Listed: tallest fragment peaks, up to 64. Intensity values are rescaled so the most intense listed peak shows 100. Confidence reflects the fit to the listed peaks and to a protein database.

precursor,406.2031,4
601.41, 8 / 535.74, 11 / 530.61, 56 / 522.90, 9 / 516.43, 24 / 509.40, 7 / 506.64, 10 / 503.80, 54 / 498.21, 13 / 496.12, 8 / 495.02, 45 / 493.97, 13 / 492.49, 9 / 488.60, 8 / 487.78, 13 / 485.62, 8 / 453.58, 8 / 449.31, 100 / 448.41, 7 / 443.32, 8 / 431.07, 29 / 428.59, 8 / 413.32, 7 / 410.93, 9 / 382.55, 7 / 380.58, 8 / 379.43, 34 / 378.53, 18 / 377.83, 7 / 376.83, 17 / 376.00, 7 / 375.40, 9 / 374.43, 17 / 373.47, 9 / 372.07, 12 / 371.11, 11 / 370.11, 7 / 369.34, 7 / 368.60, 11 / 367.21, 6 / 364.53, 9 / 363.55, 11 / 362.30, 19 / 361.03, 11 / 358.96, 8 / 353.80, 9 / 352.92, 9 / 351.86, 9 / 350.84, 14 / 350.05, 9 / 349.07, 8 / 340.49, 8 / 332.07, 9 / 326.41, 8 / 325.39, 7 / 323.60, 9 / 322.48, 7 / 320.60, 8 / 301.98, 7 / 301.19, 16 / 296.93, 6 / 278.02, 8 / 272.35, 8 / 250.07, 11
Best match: NYDRVNC[Carbamidomethyl]VGLFHK
Confidence: 0.98
Modified residues: carbamidomethylation on C7
Chemical formula: C71H108N22O20S
Theoretical neutral mass: 1620.7831 Da
Precursor error: +0.1 ppm
Cleavages seen: 4 of 12
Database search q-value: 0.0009
Taxon: Gallus gallus
Neutral mass: 1620.783 Da
Order taken from the database: N1-Y2, D3-V5, N6-C7, G9-K13
Ions assigned: 250.07 a2+ | 278.02 b2+ | 350.84 y6++ | 431.07 y7++ or y3+ | 449.31 y11+++ | 487.78 y8++ | 601.41 y5+

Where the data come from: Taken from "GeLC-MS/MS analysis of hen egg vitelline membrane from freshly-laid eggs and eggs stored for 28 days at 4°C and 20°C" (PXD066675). Source species: Gallus gallus. Experimental condition: strain: Lohmann Tradition laying hens; material: egg vitelline membrane; time: 28 days storage; treatment: storage at 4 °C. The proteins underwent trypsin digestion. MS used: LTQ Orbitrap Velos. Low-resolution MS/MS; allow 0.5 m/z on fragment masses.